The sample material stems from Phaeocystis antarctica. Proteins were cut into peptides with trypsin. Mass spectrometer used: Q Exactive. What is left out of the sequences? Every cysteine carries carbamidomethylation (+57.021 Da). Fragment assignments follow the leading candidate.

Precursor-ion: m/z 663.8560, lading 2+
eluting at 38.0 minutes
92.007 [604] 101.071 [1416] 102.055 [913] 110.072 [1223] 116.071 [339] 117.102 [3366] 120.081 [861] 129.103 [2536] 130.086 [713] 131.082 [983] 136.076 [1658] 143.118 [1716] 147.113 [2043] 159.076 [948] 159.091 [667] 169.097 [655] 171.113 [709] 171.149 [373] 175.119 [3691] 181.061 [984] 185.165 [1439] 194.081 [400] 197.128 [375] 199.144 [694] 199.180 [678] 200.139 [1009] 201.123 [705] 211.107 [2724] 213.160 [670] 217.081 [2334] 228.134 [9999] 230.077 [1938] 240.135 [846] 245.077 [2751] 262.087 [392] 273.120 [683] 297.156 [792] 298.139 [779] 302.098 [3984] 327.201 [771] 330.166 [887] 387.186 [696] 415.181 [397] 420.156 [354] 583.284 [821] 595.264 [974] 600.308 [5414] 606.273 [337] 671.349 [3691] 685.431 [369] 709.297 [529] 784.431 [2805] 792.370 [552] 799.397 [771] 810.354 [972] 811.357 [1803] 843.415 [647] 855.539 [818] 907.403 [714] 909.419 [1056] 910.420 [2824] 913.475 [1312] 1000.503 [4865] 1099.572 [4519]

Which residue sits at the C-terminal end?
R = arginine.

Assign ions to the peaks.
175.119 (y1), 600.308 (y6), 671.349 (y7), 784.431 (y8), 913.475 (y9), 1000.503 (y10), 1099.572 (y11), 228.134 (b2), 327.201 (b3), 583.284 (y6-NH3), 211.107 (b2-NH3), 200.139 (a2), 169.097 (AP internal), 217.081 (SE internal), 297.156 (APGA internal), 330.166 (SEL internal), 101.071 (Q immonium), 102.055 (E immonium)

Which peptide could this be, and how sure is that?
VQVSELAPGAAER
Probability: 0.99
Looks chimeric with: DEGIVTNPYCR (2+), giving 245.077 (b2), 302.098 (b3), 415.181 (b4), 595.264 (y4), 810.354 (y6), 909.419 (y7)